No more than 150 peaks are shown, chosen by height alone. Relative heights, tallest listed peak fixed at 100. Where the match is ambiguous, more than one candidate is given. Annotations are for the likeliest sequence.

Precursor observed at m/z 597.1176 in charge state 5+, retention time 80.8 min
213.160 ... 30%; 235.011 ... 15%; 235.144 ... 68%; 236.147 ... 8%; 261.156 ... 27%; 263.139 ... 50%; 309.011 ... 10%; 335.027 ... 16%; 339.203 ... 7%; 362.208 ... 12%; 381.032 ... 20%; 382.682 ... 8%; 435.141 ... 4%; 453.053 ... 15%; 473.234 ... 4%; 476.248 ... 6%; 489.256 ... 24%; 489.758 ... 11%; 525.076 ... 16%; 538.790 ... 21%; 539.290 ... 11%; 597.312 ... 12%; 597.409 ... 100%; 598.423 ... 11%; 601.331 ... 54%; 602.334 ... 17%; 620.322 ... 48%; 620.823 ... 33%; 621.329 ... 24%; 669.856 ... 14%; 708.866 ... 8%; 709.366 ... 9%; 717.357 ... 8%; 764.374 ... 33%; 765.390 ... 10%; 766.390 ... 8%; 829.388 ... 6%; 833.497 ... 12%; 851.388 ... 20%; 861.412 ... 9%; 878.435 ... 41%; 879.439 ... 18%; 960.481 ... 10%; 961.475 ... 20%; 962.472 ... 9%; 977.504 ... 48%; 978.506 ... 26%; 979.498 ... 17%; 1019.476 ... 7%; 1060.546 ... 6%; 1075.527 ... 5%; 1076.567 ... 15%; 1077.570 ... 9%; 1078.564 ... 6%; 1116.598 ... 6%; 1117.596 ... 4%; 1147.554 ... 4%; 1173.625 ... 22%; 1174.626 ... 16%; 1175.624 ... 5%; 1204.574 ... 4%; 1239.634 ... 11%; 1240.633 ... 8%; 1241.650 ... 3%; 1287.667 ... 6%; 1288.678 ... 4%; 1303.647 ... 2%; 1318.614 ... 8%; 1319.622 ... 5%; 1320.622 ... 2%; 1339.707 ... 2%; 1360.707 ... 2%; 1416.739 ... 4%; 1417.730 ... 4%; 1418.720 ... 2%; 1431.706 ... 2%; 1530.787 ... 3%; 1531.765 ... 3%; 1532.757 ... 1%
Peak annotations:
mz,ion
261.156,y2
601.331,y5
878.435,y7
977.504,y8
489.256,y8++
1076.567,y9
538.790,y9++
1239.634,y10
620.322,y10++
669.856,y11++
213.160,b2
1116.598,b11
1173.625,b12
708.866,b14++
861.412,y7-NH3
960.481,y8-NH3
235.144,internal-VY-CO
263.139,internal-VY
362.208,internal-VYV
476.248,internal-YVVN
236.147,internal-VY-CO 13C
489.758,y8++ 13C
539.290,y9++ 13C
602.334,y5 13C
620.823,y10++ 13C
621.329,y10++ 13C2
709.366,b14++ 13C
879.439,y7 13C
978.506,y8 13C
1077.570,y9 13C
1078.564,y9 13C2
1117.596,b11 13C
1174.626,b12 13C
1175.624,b12 13C2
1240.633,y10 13C
Plausible peptides:
- LVEGILHAPDAGWGNLVYVVNYPKDNK | 99%
Mods: none | Elemental formula: C138H209N35O39 | Calculated mass: 2980.5447 Da | Intensity explained: 61% | Backbone bonds with an ion: 11 of 26 | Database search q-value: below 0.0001 | Order not fixed by the main ion series: L1-V2, E3-A11, W13-G14, N15-L16, N21-Y22, P23-D25, N26-K27

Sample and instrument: This sample is of Mus musculus origin. Sample details: material: nuclear extract; extract: GFP-trap immunoprecipitate. Digestion of the proteins employed trypsin. Spectra from Q Exactive HF-X, fragmentation method HCD.